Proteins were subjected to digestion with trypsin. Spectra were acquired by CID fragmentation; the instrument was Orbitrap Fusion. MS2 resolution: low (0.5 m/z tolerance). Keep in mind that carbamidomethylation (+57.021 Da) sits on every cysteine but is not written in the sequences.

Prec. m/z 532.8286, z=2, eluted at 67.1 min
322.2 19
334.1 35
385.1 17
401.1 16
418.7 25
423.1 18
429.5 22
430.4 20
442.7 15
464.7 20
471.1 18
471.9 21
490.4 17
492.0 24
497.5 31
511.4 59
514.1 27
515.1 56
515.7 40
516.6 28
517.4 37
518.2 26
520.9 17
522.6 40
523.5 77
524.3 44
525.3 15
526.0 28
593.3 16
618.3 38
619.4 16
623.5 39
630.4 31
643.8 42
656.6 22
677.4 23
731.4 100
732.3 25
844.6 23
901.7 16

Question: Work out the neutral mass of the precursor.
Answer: That works out to 1063.643 Da: (m/z − 1.00728) × 2.

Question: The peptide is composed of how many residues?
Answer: A total of 10 residues.

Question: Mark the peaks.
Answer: 517.4 y5, 630.4 y6 +L, 731.4 y7 +T, 844.6 y8 +I, 423.1 y8²⁺, 901.7 y9 +G, 334.1 b3 +YGI, 523.5 precursor-H2O²⁺, 732.3 y7 isotope

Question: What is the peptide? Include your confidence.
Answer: YGITLSGILK, probability 0.99

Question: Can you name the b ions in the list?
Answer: b3.

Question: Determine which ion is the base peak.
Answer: Ion: y7. m/z: 731.4. Corresponds to the last 7 residues (TLSGILK), charge 1+.